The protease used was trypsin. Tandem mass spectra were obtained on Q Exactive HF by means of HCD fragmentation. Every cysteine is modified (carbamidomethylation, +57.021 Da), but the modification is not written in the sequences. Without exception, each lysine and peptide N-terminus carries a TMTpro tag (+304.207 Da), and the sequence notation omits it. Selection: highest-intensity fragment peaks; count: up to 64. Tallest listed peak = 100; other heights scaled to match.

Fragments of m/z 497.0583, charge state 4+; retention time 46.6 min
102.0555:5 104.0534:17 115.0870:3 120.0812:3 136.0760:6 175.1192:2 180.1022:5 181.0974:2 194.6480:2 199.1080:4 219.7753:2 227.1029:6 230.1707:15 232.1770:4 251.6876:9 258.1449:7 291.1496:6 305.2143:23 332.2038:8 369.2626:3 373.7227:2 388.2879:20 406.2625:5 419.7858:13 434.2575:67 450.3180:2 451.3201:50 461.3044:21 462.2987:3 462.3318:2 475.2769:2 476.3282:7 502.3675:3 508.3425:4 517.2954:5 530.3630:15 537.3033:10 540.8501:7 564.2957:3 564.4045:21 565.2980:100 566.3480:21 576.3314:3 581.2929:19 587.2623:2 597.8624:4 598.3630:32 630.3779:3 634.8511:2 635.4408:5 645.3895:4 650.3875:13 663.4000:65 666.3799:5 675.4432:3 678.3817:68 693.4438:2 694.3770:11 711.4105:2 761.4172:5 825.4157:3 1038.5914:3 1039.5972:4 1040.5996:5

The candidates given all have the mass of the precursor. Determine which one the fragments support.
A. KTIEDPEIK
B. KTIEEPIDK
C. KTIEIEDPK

Candidate A. A count of matched b and y ions gives 9 for A, 6 for B and 7 for C.

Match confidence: 99%
Fragment annotation: E immonium at 102.0555 | tag ion at 305.2143 | b(1)++ at 369.2626 | b(2)++ at 419.7858 | y(1) at 451.3201 | b(3)++ at 476.3282 | b(4)++ at 540.8501 | y(2) at 564.4045 | b(5)++ at 598.3630 | y(3)-H2O at 675.4432 | y(3) at 693.4438 | b(7)++ at 711.4105